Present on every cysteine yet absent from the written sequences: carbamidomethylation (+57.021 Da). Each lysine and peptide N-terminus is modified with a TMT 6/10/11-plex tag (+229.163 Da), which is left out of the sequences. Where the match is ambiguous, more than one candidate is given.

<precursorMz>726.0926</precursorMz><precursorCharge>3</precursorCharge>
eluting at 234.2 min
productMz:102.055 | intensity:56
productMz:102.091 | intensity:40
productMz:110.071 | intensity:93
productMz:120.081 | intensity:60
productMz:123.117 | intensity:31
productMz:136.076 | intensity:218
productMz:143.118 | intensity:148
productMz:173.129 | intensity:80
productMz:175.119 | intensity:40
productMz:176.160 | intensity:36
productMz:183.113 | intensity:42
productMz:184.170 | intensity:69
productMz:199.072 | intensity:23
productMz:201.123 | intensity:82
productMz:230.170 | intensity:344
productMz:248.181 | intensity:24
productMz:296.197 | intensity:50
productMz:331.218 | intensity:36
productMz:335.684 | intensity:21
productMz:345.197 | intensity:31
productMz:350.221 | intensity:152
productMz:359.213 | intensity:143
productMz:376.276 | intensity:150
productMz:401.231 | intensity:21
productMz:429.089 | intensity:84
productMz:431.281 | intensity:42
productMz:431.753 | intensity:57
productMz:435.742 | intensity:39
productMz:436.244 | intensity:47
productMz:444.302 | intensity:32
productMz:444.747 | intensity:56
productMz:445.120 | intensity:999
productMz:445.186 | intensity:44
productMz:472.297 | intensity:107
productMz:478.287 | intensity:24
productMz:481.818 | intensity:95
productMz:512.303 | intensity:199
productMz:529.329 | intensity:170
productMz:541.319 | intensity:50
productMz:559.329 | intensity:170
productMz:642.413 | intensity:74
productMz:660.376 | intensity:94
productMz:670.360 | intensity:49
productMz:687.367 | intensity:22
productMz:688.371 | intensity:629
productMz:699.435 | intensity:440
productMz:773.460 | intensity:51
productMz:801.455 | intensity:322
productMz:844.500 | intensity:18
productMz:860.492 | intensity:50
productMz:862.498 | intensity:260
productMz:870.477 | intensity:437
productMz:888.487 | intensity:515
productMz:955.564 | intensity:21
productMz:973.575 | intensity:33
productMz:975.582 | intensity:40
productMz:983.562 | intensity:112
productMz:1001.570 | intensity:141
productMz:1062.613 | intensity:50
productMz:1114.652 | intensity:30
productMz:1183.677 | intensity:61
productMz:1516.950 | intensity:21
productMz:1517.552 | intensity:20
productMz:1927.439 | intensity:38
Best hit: ELSELSLLSLYGIH(+15.99)K, 90%
PTMs: oxidation on H14
Elemental formula: C94[13C]8H168N20[15N]2O29
Calculated mass: 2175.2557 Da
Precursor mass error: +0.1 ppm
Bonds covered: 14 of 14
Species: Homo sapiens
Observed mass: 2175.256 Da
Stretches of unproven order: none
Annotation: y1 +K = 376.276 | y2 +H(+15.99) = 529.329 | y3 +I = 642.413 | y4 +G = 699.435 | y4^2 = 350.221 | y5 +Y = 862.498 | y5^2 = 431.753 | y6 +L = 975.582 | y7 +S = 1062.613 | b1 +E = 359.213 | b2 +L = 472.297 | b3 +S = 559.329 | b4 +E = 688.371 | b5 +L = 801.455 | b6 +S = 888.487 | b7 +L = 1001.570 | b8 +L = 1114.652 | y2-NH3 = 512.303 | b3-H2O = 541.319 | b4-H2O = 670.360 | b6-H2O = 870.477 | b7-H2O = 983.562 | b9-H2O = 1183.677 | a1 = 331.218 | a2 = 444.302 | a4 = 660.376 | a5 = 773.460 | a6 = 860.492 | a7 = 973.575 | internal LS-CO = 173.129 | internal LS-H2O = 183.113 | internal LS = 201.123 | immonium E = 102.055 | immonium H = 110.071 | immonium Y = 136.076 | whole tag = 230.170

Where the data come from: The specimen is from Homo sapiens. Cell-free seminal plasma; reduction with TCEP, alkylation with IAA, acetone precipitation, trypsin digestion; TMT 10-plex labelling, C18 clean-up; nano-LC C18 320 min gradient on LTQ-Orbitrap Velos, positive mode, top-50 HCD MS2. Sample conditions: material: seminal plasma. Digestion of the proteins employed trypsin. Setup: LTQ Orbitrap Velos, HCD.